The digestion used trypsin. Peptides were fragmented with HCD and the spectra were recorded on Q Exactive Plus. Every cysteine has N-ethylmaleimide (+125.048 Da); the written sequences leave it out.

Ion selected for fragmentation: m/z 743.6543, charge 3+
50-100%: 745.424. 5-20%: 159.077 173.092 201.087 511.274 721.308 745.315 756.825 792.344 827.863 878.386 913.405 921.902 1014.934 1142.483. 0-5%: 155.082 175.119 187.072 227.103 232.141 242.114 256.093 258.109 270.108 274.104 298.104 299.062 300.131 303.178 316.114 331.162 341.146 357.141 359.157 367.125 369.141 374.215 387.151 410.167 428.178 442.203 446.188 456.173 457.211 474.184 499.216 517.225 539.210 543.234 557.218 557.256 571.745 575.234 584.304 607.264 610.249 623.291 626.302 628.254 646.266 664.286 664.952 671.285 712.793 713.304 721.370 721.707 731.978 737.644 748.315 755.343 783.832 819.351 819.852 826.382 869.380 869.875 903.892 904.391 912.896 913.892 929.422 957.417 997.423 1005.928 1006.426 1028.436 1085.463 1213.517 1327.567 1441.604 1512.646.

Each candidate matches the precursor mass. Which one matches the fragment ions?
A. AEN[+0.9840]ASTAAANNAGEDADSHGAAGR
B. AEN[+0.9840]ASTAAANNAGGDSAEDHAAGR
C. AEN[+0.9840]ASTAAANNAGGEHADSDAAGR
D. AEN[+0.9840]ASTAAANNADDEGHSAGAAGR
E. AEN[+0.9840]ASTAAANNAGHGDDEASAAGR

B, namely AEN[+0.9840]ASTAAANNAGGDSAEDHAAGR. Matched fragment ions of the b and y series: 28 for A, 35 for B, 29 for C, 26 for D and 30 for E.

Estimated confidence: 99%
Labelled peaks: {"792.344": "y(17)++", "921.902": "y(20)++", "827.863": "y(18)++", "756.825": "y(16)++", "1014.934": "y(22)++", "201.087": "b(2)", "173.092": "a(2)", "1142.483": "y(12)", "721.308": "y(15)++", "913.405": "y(9)", "878.386": "y(19)++", "159.077": "internal AS", "511.274": "y(5)", "664.286": "y(14)++", "571.745": "y(12)++", "1213.517": "y(13)", "387.151": "b(4)", "303.178": "y(3)", "1006.426": "y(22)-NH3++", "374.215": "y(4)", "626.302": "y(6)", "607.264": "y(13)++", "359.157": "a(4)", "755.343": "y(7)", "1085.463": "y(11)", "232.141": "y(2)", "783.832": "y(17)-NH3++", "298.104": "b(3)-H2O", "457.211": "y(9)++", "826.382": "y(8)", "748.315": "y(16)-NH3++", "1327.567": "y(14)", "819.852": "y(18)-NH3++ M+1", "446.188": "a(5)", "1441.604": "y(15)", "316.114": "b(3)", "869.875": "y(19)-NH3++", "712.793": "y(15)-NH3++", "819.351": "y(18)-NH3++", "1028.436": "y(10)", "331.162": "internal ASTA", "187.072": "internal N[+0.9840]A", "543.234": "y(11)++", "1512.646": "y(16)", "957.417": "y(21)++", "175.119": "y(1)", "628.254": "b(7)-H2O", "274.104": "internal N[+0.9840]AS", "912.896": "y(20)-H2O++", "646.266": "b(7)", "369.141": "b(4)-H2O", "256.093": "internal N[+0.9840]AS-H2O", "737.644": "prec-H2O+++", "300.131": "internal ANN", "474.184": "b(5)", "1005.928": "y(22)-H2O++", "557.218": "b(6)-H2O", "575.234": "b(6)", "456.173": "b(5)-H2O", "869.380": "y(19)-H2O++"}